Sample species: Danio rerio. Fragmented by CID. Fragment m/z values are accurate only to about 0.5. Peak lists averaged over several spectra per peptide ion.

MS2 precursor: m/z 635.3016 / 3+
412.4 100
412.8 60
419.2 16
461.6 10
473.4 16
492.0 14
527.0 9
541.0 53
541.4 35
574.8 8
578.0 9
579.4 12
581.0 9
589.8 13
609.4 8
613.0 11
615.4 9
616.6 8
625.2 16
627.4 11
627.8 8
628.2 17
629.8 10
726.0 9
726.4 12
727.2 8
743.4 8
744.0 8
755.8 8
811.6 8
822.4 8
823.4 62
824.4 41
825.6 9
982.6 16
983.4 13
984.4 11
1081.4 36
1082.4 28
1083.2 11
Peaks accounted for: 412.4 -> y6++, 823.4 -> y6, 541.0 -> b10++, 824.4 -> y6 iso1, 1081.4 -> b10, 1082.4 -> b10 iso1, 982.6 -> b9, 473.4 -> b4, 419.2 -> y3, 492.0 -> b9++, 589.8 -> b11++, 726.4 -> y5, 579.4 -> y4, 581.0 -> b11-H2O++, 574.8 -> y9++, 743.4 -> b13++
Match: LPMMPEGPEVPFC[Carbamidomethyl]PFR [90%]
Calculated mass: 1902.8831 Da
Order not shown by the fragments: L1-M4, P5-G7, P8-E9, P14-R16